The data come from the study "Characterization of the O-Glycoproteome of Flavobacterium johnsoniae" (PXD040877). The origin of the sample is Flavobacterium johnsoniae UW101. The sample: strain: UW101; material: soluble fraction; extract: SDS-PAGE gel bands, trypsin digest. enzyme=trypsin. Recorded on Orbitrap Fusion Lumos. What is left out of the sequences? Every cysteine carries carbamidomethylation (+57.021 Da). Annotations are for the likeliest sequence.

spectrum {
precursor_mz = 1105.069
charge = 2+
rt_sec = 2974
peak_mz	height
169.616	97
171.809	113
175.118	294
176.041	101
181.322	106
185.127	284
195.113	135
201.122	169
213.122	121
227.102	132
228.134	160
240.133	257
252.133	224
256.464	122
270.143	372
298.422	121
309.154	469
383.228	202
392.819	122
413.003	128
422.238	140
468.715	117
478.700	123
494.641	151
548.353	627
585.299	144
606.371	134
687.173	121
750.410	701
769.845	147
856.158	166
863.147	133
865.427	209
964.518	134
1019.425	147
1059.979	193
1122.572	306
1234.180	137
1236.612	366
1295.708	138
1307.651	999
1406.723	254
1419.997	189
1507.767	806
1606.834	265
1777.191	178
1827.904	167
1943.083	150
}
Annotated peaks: 175.118 (y1) | 548.353 (y4) | 750.410 (y6) | 1122.572 (y10) | 1236.612 (y11) | 1307.651 (y12) | 1406.723 (y13) | 1507.767 (y14) | 1606.834 (y15) | 213.122 (b2) | 270.143 (b3) | 383.228 (b4) | 195.113 (b2-H2O) | 252.133 (b3-H2O) | 422.238 (b5-H2O) | 585.299 (b6-H2O) | 185.127 (a2) | 201.122 (int(VT)) | 228.134 (int(GLG))
Proposed sequence: (+42.01)-GIGLGYVTVANSAVDSDIFIR, 50%